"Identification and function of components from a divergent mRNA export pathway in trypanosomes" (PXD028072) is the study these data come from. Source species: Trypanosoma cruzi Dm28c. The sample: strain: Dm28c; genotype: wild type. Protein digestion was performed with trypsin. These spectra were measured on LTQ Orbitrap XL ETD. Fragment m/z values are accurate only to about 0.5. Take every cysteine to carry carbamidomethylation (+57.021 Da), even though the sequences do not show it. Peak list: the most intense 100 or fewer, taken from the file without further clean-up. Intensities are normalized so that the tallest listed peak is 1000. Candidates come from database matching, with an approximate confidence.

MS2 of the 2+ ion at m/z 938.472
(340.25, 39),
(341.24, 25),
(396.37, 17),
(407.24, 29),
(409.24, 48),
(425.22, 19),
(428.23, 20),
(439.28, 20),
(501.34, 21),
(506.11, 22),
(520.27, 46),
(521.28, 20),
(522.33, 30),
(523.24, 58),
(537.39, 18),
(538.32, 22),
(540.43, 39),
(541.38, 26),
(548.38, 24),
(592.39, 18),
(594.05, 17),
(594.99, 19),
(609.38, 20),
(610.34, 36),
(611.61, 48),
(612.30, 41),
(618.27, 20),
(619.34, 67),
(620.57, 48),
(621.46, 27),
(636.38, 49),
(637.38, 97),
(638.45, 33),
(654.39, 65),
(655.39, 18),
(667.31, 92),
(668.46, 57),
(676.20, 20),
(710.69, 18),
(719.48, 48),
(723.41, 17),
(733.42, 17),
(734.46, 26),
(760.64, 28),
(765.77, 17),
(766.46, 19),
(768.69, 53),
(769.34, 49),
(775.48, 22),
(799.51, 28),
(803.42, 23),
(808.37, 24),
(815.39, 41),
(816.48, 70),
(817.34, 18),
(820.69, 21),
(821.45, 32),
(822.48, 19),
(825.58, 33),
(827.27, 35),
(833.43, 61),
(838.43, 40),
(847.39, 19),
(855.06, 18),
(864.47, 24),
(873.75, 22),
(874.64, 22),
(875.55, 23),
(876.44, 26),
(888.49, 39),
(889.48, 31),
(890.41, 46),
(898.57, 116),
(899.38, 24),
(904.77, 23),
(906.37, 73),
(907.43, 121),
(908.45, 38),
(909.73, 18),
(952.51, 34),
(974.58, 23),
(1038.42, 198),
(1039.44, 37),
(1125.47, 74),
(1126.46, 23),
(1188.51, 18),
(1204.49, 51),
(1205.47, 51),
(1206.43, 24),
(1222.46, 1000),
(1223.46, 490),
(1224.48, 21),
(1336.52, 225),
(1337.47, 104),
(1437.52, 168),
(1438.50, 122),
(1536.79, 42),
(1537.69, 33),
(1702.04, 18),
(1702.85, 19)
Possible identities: {"LLIVTNPSNPCGSNFSR": 0.99}
Mods: only the fixed ones
Explained intensity: 65%
Residues the ladder does not order: F15-R17
Explained peaks: 340.25 b3, 409.24 y3, 439.28 b4, 522.33 b5-H2O, 523.24 y4, 540.43 b5, 610.34 y5, 636.38 b6-H2O, 637.38 b6-NH3, 638.45 b6-NH3 iso1, 654.39 b6, 655.39 b6 iso1, 667.31 y6, 733.42 b7-H2O, 734.46 b7-NH3, 821.45 b8-NH3, 822.48 b8-NH3 iso1, 827.27 y7, 838.43 b8, 906.37 y8-H2O, 907.43 y8-NH3, 908.45 y8-NH3 iso1, 952.51 b9, 1038.42 y9, 1039.44 y9 iso1, 1125.47 y10, 1126.46 y10 iso1, 1204.49 y11-H2O, 1222.46 y11, 1223.46 y11 iso1, 1336.52 y12, 1337.47 y12 iso1, 1437.52 y13, 1438.50 y13 iso1, 1536.79 y14, 1537.69 y14 iso1